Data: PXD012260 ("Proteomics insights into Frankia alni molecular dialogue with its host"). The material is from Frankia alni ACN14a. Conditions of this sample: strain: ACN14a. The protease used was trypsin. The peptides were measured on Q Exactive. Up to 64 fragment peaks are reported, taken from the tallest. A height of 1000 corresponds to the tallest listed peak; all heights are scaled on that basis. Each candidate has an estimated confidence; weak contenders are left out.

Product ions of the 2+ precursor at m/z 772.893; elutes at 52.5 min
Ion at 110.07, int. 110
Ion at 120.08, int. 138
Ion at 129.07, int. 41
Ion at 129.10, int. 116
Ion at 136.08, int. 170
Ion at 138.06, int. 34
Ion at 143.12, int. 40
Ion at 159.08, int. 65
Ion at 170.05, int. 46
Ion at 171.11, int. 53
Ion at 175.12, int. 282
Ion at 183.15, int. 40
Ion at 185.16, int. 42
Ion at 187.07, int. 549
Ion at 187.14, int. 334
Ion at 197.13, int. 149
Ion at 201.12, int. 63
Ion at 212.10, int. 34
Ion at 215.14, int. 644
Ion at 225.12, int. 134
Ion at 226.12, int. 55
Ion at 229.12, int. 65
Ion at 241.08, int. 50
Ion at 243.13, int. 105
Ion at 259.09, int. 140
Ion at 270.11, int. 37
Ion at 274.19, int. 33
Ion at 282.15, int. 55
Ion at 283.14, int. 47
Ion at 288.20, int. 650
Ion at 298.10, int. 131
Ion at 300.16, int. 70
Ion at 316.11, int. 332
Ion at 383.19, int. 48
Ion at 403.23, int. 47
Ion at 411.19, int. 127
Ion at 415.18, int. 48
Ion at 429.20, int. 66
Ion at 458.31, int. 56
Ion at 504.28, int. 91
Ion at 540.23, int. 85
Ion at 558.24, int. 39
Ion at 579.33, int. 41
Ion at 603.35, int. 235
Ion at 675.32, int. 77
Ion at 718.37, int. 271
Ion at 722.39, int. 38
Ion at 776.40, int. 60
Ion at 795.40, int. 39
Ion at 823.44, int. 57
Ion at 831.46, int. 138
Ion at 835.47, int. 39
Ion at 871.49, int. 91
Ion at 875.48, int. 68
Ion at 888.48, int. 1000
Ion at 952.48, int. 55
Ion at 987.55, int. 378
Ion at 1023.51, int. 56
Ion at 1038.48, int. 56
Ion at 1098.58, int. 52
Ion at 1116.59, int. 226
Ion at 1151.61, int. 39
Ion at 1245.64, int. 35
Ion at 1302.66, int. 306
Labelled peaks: 175.12 y1, 288.20 y2, 403.23 y3, 504.28 y4, 603.35 y5, 718.37 y6, 831.46 y7, 888.48 y8, 987.55 y9, 1116.59 y10, 1245.64 y11, 1302.66 y12, 243.13 b2, 300.16 b3, 429.20 b4, 558.24 b5, 1098.58 y10-H2O, 225.12 b2-H2O, 282.15 b3-H2O, 411.19 b4-H2O, 540.23 b5-H2O, 215.14 a2, 143.12 internal-IG-CO, 159.08 internal-GE-CO, 171.11 internal-IG, 187.07 internal-GE, 201.12 internal-VT, 229.12 internal-EV, 241.08 internal-EE-H2O, 259.09 internal-EE, 298.10 internal-GEE-H2O, 316.11 internal-GEE, 415.18 internal-GEEV
Candidates, best first:
1) EIGEEVGLDVTDIR, high, 99%
Modified residues: none
Molecular formula: C65H109N17O26
Monoisotopic mass: 1543.7730 Da
Bond coverage: 12 of 13
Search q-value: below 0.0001
Stretches of unproven order: E1-I2